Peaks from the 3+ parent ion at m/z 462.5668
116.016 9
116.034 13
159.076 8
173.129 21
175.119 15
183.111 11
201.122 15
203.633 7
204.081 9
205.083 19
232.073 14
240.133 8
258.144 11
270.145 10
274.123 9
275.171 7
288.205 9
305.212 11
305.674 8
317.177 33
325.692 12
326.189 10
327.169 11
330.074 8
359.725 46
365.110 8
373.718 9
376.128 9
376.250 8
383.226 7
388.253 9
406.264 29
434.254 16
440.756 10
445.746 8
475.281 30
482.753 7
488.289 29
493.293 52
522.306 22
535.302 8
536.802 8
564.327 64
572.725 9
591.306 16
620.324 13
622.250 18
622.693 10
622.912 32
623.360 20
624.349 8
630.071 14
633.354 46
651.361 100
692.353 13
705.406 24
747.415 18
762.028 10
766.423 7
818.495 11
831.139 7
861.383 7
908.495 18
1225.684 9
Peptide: [+304.2071]-TSASIGSLC[+57.0215]AD
Reliability: secure, 99%
Mods: a TMTpro tag on the N-terminus and carbamidomethylation on C9
Chemical formula: C50[13C]7H97N13[15N]2O22S
Monoisotopic mass: 1384.6829 Da
Precursor mass error: -3.1 ppm
Intensity explained: 40%
Backbone bonds with an ion: 8 of 10
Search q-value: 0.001
From protein: Myelin proteolipid protein (PLP1, P60201)
Protein's organism: Homo sapiens
Neutral mass: 1384.679 Da
Termini: one end was not made by the enzyme
Residues the ladder does not order: G6-S7, A10-D11
Annotated peaks:
116.016 9 ?
116.034 13 y1-H2O
159.076 8 ?
173.129 21 ?
175.119 15 ?
183.111 11 ?
201.122 15 ?
203.633 7 ?
204.081 9 ?
205.083 19 y2
232.073 14 ?
240.133 8 SIG-H2O internal
258.144 11 SIG internal
270.145 10 ?
274.123 9 ?
275.171 7 ?
288.205 9 ?
305.212 11 whole tag
305.674 8 ?
317.177 33 ?
325.692 12 ?
326.189 10 ?
327.169 11 ?
330.074 8 ?
359.725 46 ?
365.110 8 y3
373.718 9 ?
376.128 9 ?
376.250 8 ?
383.226 7 ?
388.253 9 ?
406.264 29 b1
434.254 16 ?
440.756 10 ?
445.746 8 ?
475.281 30 b2-H2O
482.753 7 ?
488.289 29 ?
493.293 52 b2
522.306 22 ?
535.302 8 ?
536.802 8 ?
564.327 64 b3
572.725 9 ?
591.306 16 ?
620.324 13 ?
622.250 18 y6
622.693 10 ?
622.912 32 ?
623.360 20 ?
624.349 8 ?
630.071 14 ?
633.354 46 b4-H2O
651.361 100 b4
692.353 13 ?
705.406 24 ?
747.415 18 ?
762.028 10 ?
766.423 7 ?
818.495 11 ?
831.139 7 ?
861.383 7 ?
908.495 18 b7
1225.684 9 ?

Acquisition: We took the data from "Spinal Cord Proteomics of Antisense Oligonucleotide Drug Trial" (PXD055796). The sample was taken from Homo sapiens. The sample: run type: fraction series; material: spinal cord tissue; extract: high-pH reversed-phase peptide fraction; fraction: 60. Digestion enzyme: trypsin. Acquired on Orbitrap Astral with HCD.